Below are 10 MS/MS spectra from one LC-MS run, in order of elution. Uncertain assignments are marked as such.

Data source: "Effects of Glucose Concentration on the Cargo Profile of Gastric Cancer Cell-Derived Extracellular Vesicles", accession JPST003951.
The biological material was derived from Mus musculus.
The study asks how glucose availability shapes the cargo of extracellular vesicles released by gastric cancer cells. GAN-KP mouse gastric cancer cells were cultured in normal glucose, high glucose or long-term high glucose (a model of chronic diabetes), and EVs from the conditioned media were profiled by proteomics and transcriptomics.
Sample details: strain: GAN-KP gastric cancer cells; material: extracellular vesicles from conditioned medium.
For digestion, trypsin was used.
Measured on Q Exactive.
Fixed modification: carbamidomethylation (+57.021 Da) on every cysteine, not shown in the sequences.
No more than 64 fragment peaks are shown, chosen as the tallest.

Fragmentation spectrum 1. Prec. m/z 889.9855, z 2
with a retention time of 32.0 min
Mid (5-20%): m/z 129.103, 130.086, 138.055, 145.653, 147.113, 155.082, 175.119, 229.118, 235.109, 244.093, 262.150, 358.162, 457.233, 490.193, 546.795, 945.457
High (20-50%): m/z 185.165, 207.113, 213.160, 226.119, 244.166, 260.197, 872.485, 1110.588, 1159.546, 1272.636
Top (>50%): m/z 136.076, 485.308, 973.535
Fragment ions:
- 129.103: y1-H2O
- 130.086: y1-NH3
- 147.113: y1
- 155.082: int. PG
- 185.165: a2
- 213.160: b2
- 226.119: int. APG
- 229.118: int. LD
- 260.197: y2
- 358.162: int. LDE
- 457.233: int. VLDE
- 485.308: y5
- 546.795: y12-H2O++
- 872.485: y10
- 973.535: y11
- 1110.588: y12
Best hit: LVLDEVHTASGTAPGALK
Confidence: 0.90
Calculated mass: 1777.9574 Da
Cleavages seen: 7 of 17
Source protein: FAT atypical cadherin 1 (Fat1, A0A1L1SQU7)
Residues: 3950-3967
Protein's organism: Mus musculus

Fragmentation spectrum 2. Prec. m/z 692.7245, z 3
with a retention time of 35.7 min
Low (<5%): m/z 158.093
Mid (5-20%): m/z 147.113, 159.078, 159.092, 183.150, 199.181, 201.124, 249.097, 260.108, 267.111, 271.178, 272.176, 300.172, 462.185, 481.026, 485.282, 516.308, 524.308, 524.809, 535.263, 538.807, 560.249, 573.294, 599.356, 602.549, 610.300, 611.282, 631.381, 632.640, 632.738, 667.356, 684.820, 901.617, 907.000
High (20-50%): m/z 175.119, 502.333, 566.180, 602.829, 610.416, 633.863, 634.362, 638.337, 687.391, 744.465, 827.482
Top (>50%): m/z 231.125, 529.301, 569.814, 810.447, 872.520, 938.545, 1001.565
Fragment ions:
- 158.093: y1-NH3
- 159.078: b2
- 175.119: y1
- 249.097: int. HE-H2O
- 267.111: int. HE
- 271.178: y2-NH3
- 485.282: b5
- 502.333: y4
- 529.301: b10-H2O++
- 569.814: y10++
- 602.829: b11++
- 631.381: y5
- 633.863: y11++
- 744.465: y6
- 810.447: b8
- 872.520: y8
- 938.545: b9
- 1001.565: y9
Best hit: SALGRPLDKHEGALETLLR
Confidence: 0.99
Calculated mass: 2075.1487 Da
Cleavages seen: 10 of 18
Source protein: Programmed cell death 6-interacting protein (Pdcd6ip, Q9WU78)
Residues: 52-70
Protein's organism: Mus musculus

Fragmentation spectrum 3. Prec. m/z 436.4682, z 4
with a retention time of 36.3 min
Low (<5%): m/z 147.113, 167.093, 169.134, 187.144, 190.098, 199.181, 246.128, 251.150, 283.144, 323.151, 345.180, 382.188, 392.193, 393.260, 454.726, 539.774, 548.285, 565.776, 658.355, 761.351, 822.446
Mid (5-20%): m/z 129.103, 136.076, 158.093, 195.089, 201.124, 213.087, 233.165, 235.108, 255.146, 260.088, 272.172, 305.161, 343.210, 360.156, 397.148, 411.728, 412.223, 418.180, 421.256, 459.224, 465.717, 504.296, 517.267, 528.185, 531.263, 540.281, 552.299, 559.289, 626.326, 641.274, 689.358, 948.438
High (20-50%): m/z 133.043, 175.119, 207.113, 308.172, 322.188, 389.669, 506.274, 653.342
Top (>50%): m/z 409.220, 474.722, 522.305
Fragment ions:
- 133.043: Imm-C(cam)
- 158.093: y1-NH3
- 167.093: int. GH-CO
- 175.119: y1
- 195.089: int. GH
- 201.124: int. LS
- 207.113: int. SF-CO
- 235.108: int. SF
- 251.150: int. HL
- 260.088: int. SGD
- 305.161: y2-NH3
- 308.172: b3
- 322.188: y2
- 345.180: b6++
- 392.193: y3-NH3
- 393.260: a4
- 397.148: int. HSGD
- 409.220: y3
- 421.256: b4
- 465.717: b9-H2O++
- 474.722: b9++
- 504.296: y4-H2O
- 522.305: y4
- 531.263: b10++
- 552.299: b5
- 689.358: b6
- 948.438: b9
Best hit: LGHLMHSGDLCLSFR
Confidence: 0.99
Calculated mass: 1741.8392 Da
Cleavages seen: 10 of 14
Source protein: Nephronectin (Npnt, Q91V88)
Residues: 472-486
Protein's organism: Mus musculus

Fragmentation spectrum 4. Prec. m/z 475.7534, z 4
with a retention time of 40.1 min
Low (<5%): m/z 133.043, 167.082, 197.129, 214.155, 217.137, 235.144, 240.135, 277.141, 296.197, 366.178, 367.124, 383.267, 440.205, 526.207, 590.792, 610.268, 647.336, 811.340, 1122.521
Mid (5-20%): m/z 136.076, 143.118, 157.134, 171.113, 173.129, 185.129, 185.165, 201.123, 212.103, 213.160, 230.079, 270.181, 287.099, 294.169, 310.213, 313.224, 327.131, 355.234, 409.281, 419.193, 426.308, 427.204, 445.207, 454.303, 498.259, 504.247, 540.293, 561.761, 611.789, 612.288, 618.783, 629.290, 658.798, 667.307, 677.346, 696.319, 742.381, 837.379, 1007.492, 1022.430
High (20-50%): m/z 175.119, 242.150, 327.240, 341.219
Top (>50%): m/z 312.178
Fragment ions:
- 133.043: Imm-C(cam)
- 143.118: int. GI-CO
- 157.134: a2
- 171.113: int. GI
- 175.119: y1
- 185.129: b2
- 185.165: int. IV-CO
- 212.103: int. PN
- 213.160: int. IV
- 214.155: a3
- 230.079: int. ND
- 242.150: b3
- 270.181: int. GIV
- 287.099: int. NDG
- 294.169: y2-H2O
- 310.213: int. VIP
- 312.178: y2
- 327.131: int. PND
- 327.240: a4
- 341.219: int. AGIV
- 355.234: b4
- 366.178: int. HLD
- 383.267: int. GIVI
- 419.193: y6++
- 426.308: a5
- 427.204: y3
- 445.207: y11+++
- 454.303: b5
- 504.247: y8++
- 526.207: int. CHLD
- 540.293: y4
- 561.761: y9++
- 610.268: y10-NH3++
- 618.783: y10++
- 658.798: y11-NH3++
- 667.307: y11++
- 677.346: y5
- 837.379: y6
- 1007.492: y8
- 1122.521: y9
Best hit: LAGIVIPNDGLCHLDHR
Confidence: 0.99
Calculated mass: 1898.9785 Da
Cleavages seen: 14 of 16
Source protein: Integrin beta-6 (Itgb6, Q9Z0T9)
Residues: 282-298
Protein's organism: Mus musculus

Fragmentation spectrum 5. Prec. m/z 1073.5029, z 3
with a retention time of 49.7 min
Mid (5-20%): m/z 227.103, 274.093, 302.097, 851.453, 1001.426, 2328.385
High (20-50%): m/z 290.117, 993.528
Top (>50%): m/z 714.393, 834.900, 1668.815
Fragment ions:
- 227.103: int. PE
- 290.117: b3
- 302.097: int. DEG
- 714.393: y6
- 851.453: y7
- 993.528: y9
- 1668.815: y15
Best hit: AAM(ox)FPETLDEGMQIPSTQFDAAHPTNVQR
Confidence: 0.60

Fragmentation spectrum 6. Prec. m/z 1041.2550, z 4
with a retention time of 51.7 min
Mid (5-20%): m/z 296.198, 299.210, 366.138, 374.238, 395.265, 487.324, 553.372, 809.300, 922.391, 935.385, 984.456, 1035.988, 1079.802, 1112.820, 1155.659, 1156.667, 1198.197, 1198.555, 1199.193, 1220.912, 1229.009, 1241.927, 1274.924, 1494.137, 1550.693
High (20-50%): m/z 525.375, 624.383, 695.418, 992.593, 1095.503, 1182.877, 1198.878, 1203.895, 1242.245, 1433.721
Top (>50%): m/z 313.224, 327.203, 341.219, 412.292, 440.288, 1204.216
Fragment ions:
- 313.224: a4
- 327.203: int. GGIV
- 341.219: b4
- 374.238: y3
- 412.292: a5
- 440.288: b5
- 487.324: y4
- 525.375: a6
- 553.372: b6
- 624.383: y5
- 695.418: y6
- 984.456: y16++
- 992.593: y9
- 1155.659: y10
- 1156.667: y10 M+1
- 1203.895: y30+++
- 1433.721: y12
Best hit: LGGIVLPNDGQCHLENNVYTM(ox)SHYYDYPSIAHLVQK
Confidence: 0.90
Calculated mass: 4160.9724 Da
Cleavages seen: 11 of 35
Source protein: Integrin beta-1 (Itgb1, P09055)
Residues: 290-325
Protein's organism: Mus musculus

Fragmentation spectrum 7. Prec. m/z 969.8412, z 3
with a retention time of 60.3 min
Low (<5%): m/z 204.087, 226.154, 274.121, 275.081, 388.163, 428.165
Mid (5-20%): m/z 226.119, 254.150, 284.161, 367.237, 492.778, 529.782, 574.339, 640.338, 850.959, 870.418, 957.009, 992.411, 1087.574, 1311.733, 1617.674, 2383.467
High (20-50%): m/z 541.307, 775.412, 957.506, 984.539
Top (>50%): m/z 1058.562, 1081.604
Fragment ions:
- 274.121: int. IC
- 275.081: int. CN
- 367.237: int. PLGV
- 388.163: int. ICN
- 492.778: y9++
- 541.307: y10++
- 574.339: y5
- 984.539: y9
- 1081.604: y10
Best hit: QM(ox)TPVKGEPLGVICNWPPALESALQR
Confidence: 0.60

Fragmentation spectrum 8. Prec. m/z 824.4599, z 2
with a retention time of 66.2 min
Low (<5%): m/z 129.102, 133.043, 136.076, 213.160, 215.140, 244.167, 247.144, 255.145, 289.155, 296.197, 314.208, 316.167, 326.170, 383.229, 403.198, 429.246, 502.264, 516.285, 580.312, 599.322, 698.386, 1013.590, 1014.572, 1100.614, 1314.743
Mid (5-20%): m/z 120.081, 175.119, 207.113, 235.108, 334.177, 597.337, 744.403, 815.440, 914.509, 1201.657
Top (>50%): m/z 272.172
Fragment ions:
- 120.081: Imm-F
- 175.119: y1
- 207.113: a2
- 213.160: int. VL
- 215.140: int. LT
- 235.108: b2
- 247.144: int. FV
- 255.145: y2-NH3
- 272.172: y2
- 296.197: int. VLT-H2O
- 314.208: int. VLT
- 316.167: b3-H2O
- 326.170: int. PID
- 334.177: b3
- 429.246: b4-H2O
- 580.312: y5-NH3
- 597.337: y5
- 744.403: y6
- 815.440: y7
- 914.509: y8
- 1100.614: y10
- 1201.657: y11
- 1314.743: y12
Best hit: SFVLTSVVAFPIDPR
Confidence: 0.99
Calculated mass: 1646.9032 Da
Cleavages seen: 10 of 14
Source protein: Suppressor of tumorigenicity 14 protein homolog (St14, P56677)
Residues: 190-204
Protein's organism: Mus musculus

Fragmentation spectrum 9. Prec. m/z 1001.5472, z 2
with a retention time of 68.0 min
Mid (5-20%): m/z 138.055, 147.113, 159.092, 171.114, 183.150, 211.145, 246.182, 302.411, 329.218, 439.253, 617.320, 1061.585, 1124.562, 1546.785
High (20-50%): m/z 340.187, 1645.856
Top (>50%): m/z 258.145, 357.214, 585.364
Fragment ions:
- 147.113: y1
- 171.114: int. GL
- 183.150: int. LP-CO
- 211.145: int. LP
- 246.182: y2
- 258.145: b3
- 329.218: a4
- 340.187: int. PLE
- 357.214: b4
- 439.253: int. PLEV
- 585.364: y5
- 1061.585: y9
- 1546.785: y13
- 1645.856: y14
Best hit: SGLVVEDQLFDTLPLEVK
Confidence: 0.90
Calculated mass: 2001.0670 Da
Cleavages seen: 7 of 17
Source protein: Volume-regulated anion channel subunit LRRC8D (Lrrc8d, Q8BGR2)
Residues: 827-844
Protein's organism: Mus musculus

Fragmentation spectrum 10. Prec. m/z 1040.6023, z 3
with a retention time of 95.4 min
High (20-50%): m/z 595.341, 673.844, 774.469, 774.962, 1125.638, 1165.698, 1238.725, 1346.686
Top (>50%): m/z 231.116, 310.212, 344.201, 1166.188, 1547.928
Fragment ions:
- 231.116: b2
- 310.212: int. LPV
- 344.201: b3
- 595.341: y5
- 673.844: b12++
- 774.469: y14++
- 1125.638: y10
- 1238.725: y11
- 1346.686: b12
- 1547.928: y14
Best hit: VMLVNSMNTVKELLPVLISAMKIFVTTK
Confidence: 0.90
Calculated mass: 3118.7572 Da
Cleavages seen: 7 of 27
Source protein: Vinculin (Vcl, Q64727)
Residues: 189-216
Protein's organism: Mus musculus